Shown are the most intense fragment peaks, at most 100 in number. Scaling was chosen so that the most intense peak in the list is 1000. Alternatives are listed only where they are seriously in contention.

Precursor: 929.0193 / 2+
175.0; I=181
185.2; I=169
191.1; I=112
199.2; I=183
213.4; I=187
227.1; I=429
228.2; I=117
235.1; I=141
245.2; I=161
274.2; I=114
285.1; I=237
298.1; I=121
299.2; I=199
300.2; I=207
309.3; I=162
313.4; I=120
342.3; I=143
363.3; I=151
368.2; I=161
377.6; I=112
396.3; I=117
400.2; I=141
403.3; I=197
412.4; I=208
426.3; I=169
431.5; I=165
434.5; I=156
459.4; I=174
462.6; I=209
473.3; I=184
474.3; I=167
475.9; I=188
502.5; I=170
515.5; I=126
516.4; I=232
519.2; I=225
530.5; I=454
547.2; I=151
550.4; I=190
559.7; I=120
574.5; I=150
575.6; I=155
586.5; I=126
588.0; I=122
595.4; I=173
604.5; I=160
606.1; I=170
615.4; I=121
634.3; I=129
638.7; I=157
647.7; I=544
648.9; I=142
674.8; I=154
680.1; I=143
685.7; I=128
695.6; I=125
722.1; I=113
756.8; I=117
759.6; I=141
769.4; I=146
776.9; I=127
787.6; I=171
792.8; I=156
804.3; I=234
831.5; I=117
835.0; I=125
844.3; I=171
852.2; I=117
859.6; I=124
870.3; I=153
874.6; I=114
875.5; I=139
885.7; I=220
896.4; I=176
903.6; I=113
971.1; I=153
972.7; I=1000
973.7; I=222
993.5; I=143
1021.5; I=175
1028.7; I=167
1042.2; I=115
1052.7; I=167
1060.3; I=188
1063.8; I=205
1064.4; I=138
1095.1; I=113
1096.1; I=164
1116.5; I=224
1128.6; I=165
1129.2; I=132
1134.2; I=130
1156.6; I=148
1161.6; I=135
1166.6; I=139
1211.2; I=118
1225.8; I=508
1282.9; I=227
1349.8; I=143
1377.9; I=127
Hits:
- AYAGVLGPGVPVEPYLVR | 65%
- AYAGVLGPGVPVEPYIVR | 35%
I/L variants: identical fragment masses.
Peak annotations for the first candidate: 235.1: b2, 274.2: y2, 363.3: b4, 550.4: y4, 575.6: b6, 604.5: a7, 647.7: y5, 875.5: y7, 885.7: b10, 972.7: y8, 973.7: y8 iso1, 1225.8: y11, 1282.9: y12, 1377.9: y13-H2O

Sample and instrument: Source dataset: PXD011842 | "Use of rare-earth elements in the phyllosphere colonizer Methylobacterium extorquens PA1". Sample species: Methylorubrum extorquens PA1. Sample details: strain: PA1; material: bacterial cells. Peptides were generated by digestion with trypsin. Which instrument and fragmentation? Orbitrap Fusion and HCD. Fragment tolerance: 0.5 m/z.